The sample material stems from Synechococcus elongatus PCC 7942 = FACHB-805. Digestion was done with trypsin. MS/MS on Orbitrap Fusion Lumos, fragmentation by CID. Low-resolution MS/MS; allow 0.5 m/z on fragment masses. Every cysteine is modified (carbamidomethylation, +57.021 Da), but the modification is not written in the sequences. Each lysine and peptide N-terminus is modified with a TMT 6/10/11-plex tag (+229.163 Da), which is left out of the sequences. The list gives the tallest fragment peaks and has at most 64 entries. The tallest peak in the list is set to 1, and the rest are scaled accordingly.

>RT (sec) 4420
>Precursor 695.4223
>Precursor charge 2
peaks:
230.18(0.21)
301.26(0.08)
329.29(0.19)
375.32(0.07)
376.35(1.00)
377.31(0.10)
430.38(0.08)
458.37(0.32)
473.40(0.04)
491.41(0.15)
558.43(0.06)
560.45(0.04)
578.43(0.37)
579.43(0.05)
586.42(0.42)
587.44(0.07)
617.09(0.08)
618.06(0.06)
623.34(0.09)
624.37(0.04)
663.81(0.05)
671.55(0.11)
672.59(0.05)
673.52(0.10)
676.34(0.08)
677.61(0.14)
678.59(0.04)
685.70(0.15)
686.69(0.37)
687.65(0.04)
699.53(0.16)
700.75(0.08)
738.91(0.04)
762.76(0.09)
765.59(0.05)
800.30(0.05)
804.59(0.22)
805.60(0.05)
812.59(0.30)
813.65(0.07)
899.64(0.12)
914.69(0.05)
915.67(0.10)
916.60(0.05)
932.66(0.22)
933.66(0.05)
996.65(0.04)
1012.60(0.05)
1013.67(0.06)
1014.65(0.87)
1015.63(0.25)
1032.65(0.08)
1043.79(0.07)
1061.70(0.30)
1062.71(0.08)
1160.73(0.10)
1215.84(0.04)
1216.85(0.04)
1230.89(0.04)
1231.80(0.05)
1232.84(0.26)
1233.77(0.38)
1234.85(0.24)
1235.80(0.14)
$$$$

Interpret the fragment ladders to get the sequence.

The neutral mass is 1388.830 Da for the 2+ precursor at m/z 695.4223.

y ladder from the C-terminus, baseline water + proton = 19.018:
y1 376.35: +357.33 = K(+229.16)
y2 491.41: +115.06 = D
y3 578.43: +87.02 = S
y5 804.59: +226.16 = perhaps E + P, or L/I + L/I (order unknown)
y6 932.66: +128.07 = Q
y7 1061.70: +129.04 = E
From the last y ion up to MH+: 328.14 = V with the terminal +229.16

b ions read from the N-terminal end; the starting point is a proton (1.007):
b1 329.29: +328.28 = V with the terminal +229.16
b2 458.37: +129.08 = E
b3 586.42: +128.05 = Q
b4 699.53: +113.11 = L/I
b5 812.59: +113.06 = L/I
b6 899.64: +87.05 = S
b7 1014.65: +115.01 = D
From the last b ion up to MH+ less water: 357.18 = K(+229.16)

Matched to VEQLLSDK, 1388.828 Da calc. The ladders do not distinguish L from I.

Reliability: confident, 99%
Peak identities: 376.35: y_1, 1014.65: b_7, 586.42: b_3, 686.69: precursor-H2O++, 578.43: y_3, 458.37: b_2, 1061.70: y_7, 812.59: b_5, 1015.63: b_7 isotope, 932.66: y_6, 804.59: y_5, 329.29: b_1, 699.53: b_4, 491.41: y_2, 899.64: b_6, 671.55: a_4, 915.67: y_6-NH3, 377.31: y_1 isotope, 673.52: y_4-H2O, 301.26: a_1, 430.38: a_2, 1062.71: y_7 isotope, 813.65: b_5 isotope, 587.44: b_3 isotope, 1043.79: y_7-H2O, 558.43: a_3, 805.60: y_5 isotope, 914.69: y_6-H2O, 933.66: y_6 isotope, 579.43: y_3 isotope, 916.60: y_6-NH3 isotope, 560.45: y_3-H2O, 996.65: b_7-H2O, 473.40: y_2-H2O